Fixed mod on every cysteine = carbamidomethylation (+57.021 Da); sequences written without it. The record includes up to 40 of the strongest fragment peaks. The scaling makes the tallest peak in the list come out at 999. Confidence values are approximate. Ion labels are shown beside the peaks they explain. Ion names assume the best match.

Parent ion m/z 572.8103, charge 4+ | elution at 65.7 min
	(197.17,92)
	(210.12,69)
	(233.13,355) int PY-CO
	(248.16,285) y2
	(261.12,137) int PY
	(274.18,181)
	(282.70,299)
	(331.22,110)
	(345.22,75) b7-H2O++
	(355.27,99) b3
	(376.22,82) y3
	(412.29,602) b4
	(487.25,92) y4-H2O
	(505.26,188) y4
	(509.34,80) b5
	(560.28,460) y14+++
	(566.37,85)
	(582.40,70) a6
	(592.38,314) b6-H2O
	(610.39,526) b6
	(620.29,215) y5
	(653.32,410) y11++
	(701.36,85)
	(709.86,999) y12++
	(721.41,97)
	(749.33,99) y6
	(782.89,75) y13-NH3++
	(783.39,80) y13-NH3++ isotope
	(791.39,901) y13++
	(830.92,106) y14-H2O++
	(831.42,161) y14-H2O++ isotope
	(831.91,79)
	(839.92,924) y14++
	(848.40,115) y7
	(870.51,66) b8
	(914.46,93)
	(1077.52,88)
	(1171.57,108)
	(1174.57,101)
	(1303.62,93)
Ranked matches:
1. KLIGPTPYLSRVDVEDEQTK 99%
Theoretical neutral mass: 2287.2060 Da
Error: +2.7 ppm
Matched intensity: 83%
Bond coverage: 13 of 19
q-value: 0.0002
From protein: TEP1-F (RvY_13322, A0A1D1VMF5)
Observed mass: 2287.212 Da

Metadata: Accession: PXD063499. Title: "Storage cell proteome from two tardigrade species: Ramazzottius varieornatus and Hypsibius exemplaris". The study covers Ramazzottius varieornatus and Hypsibius exemplaris. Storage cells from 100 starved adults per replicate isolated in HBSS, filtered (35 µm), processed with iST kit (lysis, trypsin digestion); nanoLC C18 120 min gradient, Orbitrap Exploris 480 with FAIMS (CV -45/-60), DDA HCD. The sample: material: storage cells; treatment: starved 48 h. Digestion: trypsin. The spectra come from Orbitrap Exploris 480, and fragmentation was by HCD.